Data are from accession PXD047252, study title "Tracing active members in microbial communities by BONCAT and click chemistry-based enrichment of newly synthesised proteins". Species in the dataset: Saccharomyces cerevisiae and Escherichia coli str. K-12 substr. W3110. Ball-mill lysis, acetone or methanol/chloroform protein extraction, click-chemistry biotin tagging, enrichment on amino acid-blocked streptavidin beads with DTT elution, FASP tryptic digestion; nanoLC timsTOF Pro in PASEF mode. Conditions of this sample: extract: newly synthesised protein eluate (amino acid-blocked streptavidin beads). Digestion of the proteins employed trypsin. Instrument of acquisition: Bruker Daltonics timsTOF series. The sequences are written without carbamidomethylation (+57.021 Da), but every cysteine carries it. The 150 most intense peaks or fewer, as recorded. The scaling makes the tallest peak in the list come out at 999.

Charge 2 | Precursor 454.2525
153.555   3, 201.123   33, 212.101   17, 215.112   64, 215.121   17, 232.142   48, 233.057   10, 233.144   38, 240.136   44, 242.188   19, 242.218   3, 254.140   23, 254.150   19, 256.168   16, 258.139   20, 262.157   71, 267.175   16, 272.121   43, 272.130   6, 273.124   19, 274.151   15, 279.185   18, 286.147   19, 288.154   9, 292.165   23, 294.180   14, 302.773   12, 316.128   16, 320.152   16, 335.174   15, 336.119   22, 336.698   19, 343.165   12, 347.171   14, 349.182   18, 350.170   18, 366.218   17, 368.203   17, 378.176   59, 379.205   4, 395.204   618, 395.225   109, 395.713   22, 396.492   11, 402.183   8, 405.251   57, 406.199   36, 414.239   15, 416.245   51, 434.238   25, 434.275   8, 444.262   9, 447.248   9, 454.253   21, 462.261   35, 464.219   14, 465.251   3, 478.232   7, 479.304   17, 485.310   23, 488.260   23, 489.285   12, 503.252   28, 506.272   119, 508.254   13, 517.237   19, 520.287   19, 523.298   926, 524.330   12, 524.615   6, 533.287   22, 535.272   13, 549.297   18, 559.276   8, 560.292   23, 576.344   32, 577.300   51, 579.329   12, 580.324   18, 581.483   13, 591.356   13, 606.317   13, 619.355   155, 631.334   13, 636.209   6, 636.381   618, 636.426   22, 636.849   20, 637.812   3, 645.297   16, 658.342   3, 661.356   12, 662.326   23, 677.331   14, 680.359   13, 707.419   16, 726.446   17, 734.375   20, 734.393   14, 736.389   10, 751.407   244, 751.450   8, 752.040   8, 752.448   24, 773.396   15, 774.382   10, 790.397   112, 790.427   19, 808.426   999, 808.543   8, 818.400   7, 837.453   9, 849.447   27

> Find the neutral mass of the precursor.
Multiplying (m/z − 1.00728) by 2 gives a neutral mass of 906.490 Da.

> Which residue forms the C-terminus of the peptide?
That is arginine (R).

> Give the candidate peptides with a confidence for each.
VGDLKYGR
Confidence: confident, 99%

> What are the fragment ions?
215.112 → y2-17
232.142 → y2
242.188 → internal LK
262.157 → y4^2+
272.121 → b3
273.124 → b3 isotope
292.165 → internal KY
378.176 → y3-17
395.204 → y3
395.713 → y7-18^2+
405.251 → internal LKY
454.253 → prec^2+
506.272 → y4-17
523.298 → y4
619.355 → y5-17
636.381 → y5
658.342 → b6-18
734.375 → y6-17
751.407 → y6
790.427 → y7-18
808.426 → y7

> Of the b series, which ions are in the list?
b3.

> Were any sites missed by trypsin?
1, after K5.